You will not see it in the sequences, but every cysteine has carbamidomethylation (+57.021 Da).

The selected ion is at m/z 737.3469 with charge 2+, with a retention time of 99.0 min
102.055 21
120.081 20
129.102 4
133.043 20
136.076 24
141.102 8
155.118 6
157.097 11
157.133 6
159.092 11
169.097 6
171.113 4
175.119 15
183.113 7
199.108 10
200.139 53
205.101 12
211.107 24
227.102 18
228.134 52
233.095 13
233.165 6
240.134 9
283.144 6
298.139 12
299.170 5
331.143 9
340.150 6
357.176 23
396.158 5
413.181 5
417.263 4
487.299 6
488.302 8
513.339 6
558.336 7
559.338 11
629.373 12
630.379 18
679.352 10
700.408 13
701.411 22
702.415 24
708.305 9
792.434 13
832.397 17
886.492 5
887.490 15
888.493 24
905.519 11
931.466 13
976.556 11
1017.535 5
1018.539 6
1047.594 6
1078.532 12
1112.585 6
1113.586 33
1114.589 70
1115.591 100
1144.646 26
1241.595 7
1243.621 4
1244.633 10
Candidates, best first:
* TMYFVSDNMPLR: high, 90%
Modified residues: none
Calculated monoisotopic mass: 1472.6792 Da
Mass error: +0.0 ppm
Cleavages seen: 5 of 11
Neutral mass: 1472.679 Da
Marked peaks: {"imm F": 120.081, "imm Y": 136.076, "y1": 175.119, "a2": 205.101, "b2": 233.095, "b3": 396.158, "y7": 832.397, "y8": 931.466, "y9": 1078.532, "y10": 1241.595}

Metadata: The specimen is from Dicentrarchus labrax. The enzyme used for digestion was trypsin. Mass spectrometer used: Q Exactive.